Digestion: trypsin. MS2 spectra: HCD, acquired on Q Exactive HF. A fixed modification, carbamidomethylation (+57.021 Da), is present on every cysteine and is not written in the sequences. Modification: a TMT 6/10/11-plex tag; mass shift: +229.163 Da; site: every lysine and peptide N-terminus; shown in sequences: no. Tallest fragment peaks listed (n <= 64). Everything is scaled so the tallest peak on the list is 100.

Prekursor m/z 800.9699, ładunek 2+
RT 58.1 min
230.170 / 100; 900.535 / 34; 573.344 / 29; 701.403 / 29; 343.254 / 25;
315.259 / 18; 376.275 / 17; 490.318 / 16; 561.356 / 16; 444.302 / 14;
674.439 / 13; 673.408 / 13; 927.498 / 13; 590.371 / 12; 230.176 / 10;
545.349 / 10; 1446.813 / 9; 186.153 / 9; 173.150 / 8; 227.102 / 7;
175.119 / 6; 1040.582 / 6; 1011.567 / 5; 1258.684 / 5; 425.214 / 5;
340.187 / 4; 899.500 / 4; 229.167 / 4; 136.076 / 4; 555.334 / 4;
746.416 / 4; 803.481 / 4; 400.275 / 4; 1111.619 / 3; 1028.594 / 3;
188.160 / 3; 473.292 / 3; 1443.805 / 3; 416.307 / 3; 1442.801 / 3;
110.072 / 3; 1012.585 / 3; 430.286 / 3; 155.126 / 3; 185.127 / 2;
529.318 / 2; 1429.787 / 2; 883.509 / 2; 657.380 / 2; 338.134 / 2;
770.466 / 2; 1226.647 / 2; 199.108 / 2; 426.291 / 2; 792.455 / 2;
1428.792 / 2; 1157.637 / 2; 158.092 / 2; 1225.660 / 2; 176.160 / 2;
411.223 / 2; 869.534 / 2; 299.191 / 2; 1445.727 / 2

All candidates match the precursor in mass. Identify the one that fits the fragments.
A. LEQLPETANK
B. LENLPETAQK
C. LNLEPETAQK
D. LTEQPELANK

D
A count of matched b and y ions gives 8 for A, 4 for B, 4 for C and 17 for D.

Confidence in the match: firm
Peak annotations: 376.275 = y1 | 490.318 = y2 | 561.356 = y3 | 674.439 = y4 | 803.481 = y5 | 900.535 = y6 | 1028.594 = y7 | 1157.637 = y8 | 1258.684 = y9 | 343.254 = b1 | 444.302 = b2 | 573.344 = b3 | 701.403 = b4 | 927.498 = b6 | 1040.582 = b7 | 1111.619 = b8 | 1225.660 = b9 | 473.292 = y2-NH3 | 883.509 = y6-NH3 | 1011.567 = y7-NH3 | 426.291 = b2-H2O | 555.334 = b3-H2O | 315.259 = a1 | 416.307 = a2 | 545.349 = a3 | 673.408 = a4 | 899.500 = a6 | 1012.585 = a7 | 792.455 = prec-NH3 2+ | 185.127 = int LA | 199.108 = int PE-CO | 227.102 = int PE | 340.187 = int PEL | 411.223 = int PELA | 230.170 = cleaved tag